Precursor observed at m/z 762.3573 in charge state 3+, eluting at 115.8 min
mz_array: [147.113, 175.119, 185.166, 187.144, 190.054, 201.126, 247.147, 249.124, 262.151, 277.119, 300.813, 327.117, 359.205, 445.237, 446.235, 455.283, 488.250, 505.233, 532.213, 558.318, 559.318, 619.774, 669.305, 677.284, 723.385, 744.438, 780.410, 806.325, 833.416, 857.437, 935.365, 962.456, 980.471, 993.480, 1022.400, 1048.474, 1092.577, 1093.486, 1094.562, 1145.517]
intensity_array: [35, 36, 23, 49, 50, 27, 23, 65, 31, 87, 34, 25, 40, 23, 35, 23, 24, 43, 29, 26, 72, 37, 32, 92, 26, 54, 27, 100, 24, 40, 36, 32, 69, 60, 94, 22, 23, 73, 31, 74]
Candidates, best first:
1. EALKEFDFLVASEEGDNESR: 90%
Share of listed intensity explained: 31% | Backbone bonds with an ion: 8 of 19 | Precursor neutral mass: 2284.050 Da | Stretches of unproven order: E1-F8, L9-A11, G15-D16, N17-E18
Fragment assignments:
y1: 175.119
y2: 262.151
y4: 505.233
y6: 677.284
y7: 806.325
y8: 935.365
b8-H2O: 962.456
b8: 980.471
y9: 1022.400

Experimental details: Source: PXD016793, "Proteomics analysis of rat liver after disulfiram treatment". The sample analysed here came from Rattus norvegicus. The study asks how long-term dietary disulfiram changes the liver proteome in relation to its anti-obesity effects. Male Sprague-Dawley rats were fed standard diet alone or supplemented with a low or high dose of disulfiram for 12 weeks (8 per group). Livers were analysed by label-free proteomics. Sample details: strain: Sprague-Dawley; material: liver; treatment: disulfiram; dose: 100 mg/kg body weight; medium: standard diet; time: 12 weeks. The peptides result from digestion with trypsin. Spectra were acquired by HCD fragmentation; the instrument was Q Exactive.